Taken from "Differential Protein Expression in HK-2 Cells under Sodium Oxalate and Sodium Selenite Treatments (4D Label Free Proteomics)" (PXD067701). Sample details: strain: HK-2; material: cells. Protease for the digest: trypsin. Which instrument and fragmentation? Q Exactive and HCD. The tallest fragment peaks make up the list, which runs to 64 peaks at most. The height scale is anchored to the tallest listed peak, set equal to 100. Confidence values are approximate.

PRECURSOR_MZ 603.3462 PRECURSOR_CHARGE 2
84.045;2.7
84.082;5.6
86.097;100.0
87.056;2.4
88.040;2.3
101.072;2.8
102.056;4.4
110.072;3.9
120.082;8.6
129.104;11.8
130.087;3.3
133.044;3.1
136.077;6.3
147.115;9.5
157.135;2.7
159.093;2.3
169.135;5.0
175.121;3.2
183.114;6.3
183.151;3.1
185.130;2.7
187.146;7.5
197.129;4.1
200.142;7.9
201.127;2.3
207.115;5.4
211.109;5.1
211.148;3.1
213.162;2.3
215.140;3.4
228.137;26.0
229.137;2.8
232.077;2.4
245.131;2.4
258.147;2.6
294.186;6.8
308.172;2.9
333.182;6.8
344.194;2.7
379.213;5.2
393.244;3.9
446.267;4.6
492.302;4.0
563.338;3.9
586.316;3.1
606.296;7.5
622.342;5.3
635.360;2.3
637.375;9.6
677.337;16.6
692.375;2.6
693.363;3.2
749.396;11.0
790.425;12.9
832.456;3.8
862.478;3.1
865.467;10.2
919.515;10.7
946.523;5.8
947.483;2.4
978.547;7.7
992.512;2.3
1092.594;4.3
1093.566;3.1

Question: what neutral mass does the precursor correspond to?
Taking the proton mass 1.00728 off the m/z and then multiplying by 2 gives 1204.678 Da.

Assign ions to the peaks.
y1 at 147.115; y2 at 294.186; y5 at 637.375; y7 at 865.467; y8 at 978.547; y9 at 1092.594; b2 at 228.137; y1-18 at 129.104; y1-17 at 130.087; b2-17 at 211.109; a2 at 200.142; int. PF at 245.131; immonium K-17 at 84.082; immonium L/I at 86.097; immonium N at 87.056; immonium F at 120.082

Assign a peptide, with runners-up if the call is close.
ININNPFVFK
Estimated probability: 99%

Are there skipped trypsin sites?
Zero missed sites.

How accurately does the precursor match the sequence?
The calculated m/z comes out at 603.3375, for an error of +14.4 ppm.

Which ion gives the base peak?
m/z 86.097, ion immonium L/I, the immonium ion of leucine or isoleucine.